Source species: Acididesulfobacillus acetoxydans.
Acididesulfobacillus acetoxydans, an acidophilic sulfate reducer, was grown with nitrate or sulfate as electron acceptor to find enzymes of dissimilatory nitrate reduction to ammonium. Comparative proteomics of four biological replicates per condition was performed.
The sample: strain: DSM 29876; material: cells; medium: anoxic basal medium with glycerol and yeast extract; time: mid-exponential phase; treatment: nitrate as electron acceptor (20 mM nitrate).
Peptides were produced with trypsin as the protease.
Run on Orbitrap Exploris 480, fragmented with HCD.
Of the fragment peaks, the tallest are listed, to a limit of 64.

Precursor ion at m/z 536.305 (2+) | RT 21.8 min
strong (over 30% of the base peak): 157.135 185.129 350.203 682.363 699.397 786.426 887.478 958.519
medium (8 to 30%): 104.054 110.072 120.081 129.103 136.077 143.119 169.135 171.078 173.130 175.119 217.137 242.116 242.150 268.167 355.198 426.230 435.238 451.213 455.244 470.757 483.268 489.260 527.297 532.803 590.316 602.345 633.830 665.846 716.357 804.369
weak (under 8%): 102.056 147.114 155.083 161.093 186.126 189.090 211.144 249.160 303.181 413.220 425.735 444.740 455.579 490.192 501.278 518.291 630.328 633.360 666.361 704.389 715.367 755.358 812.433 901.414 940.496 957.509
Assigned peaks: y1+ +R at 175.119; y2+ +Q at 303.181; y3+ +W at 489.260; y4+ +L at 602.345; y5+ +P at 699.397; y5++ at 350.203; y6+ +S at 786.426; y7+ +T at 887.478; y8+ +A at 958.519; b2+ +IA at 185.129; y7-H2O++ at 435.238; y8-H2O+ at 940.496; y8-H2O++ at 470.757; b3-H2O+ at 268.167; b4-H2O+ at 355.198; a2+ at 157.135; precursor-H2O++ at 527.297; internal-TS-CO at 161.093; internal-TS-H2O at 171.078; internal-TS at 189.090; internal-PL at 211.144
Call: IATSPLWQR
How sure: almost certain
Elemental formula: C49H78N14O13 | Intensity explained: 50% | Bond coverage: 8 of 8 | Protein match: ABC transporter (DEACI_3314, A0A8S0Y407) | Organism: Acididesulfobacillus acetoxydans | Precursor neutral mass: 1070.595 Da | Residues the ladder does not order: none